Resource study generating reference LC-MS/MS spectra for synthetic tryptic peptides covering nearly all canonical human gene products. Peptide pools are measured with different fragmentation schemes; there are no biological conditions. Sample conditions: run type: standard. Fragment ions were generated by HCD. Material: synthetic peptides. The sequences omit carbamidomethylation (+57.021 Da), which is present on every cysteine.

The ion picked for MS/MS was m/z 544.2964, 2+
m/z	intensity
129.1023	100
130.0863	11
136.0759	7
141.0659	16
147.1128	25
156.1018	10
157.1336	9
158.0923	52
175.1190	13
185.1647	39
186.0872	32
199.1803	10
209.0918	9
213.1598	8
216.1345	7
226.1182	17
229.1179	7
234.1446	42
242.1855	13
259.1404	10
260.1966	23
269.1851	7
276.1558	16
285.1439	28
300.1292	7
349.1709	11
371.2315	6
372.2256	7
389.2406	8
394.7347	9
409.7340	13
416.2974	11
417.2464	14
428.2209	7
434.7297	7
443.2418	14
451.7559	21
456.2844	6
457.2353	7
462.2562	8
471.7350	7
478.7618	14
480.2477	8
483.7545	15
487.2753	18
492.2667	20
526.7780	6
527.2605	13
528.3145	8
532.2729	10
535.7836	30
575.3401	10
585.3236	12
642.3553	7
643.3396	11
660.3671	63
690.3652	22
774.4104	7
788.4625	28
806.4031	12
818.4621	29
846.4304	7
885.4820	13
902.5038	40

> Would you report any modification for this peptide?
Negative.

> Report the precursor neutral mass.
Taking the proton mass 1.00728 off the m/z and then multiplying by 2 gives 1086.578 Da.

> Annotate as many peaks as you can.
147.11,y1 +K
260.20,y2 +L
416.30,y3 +R
660.37,y5 +DE
788.46,y6 +K
394.73,y6²⁺
902.50,y7 +N
451.76,y7²⁺
487.28,y8²⁺ +A
186.09,b2 +NA
300.13,b3 +N
428.22,b4 +K
129.10,y1-H2O
130.09,y1-NH3
242.19,y2-H2O
528.31,y4-NH3
642.36,y5-H2O
643.34,y5-NH3
885.48,y7-NH3
443.24,y7-NH3²⁺
478.76,y8-NH3²⁺
158.09,a2
535.78,parent-NH3²⁺

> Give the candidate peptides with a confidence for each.
NANKDERLK [0.99]

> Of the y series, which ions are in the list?
y1, y2, y3, y5, y6, y7 and y8.

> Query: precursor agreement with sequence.
The m/z should be 544.2964 in theory, so the error is +0.1 ppm.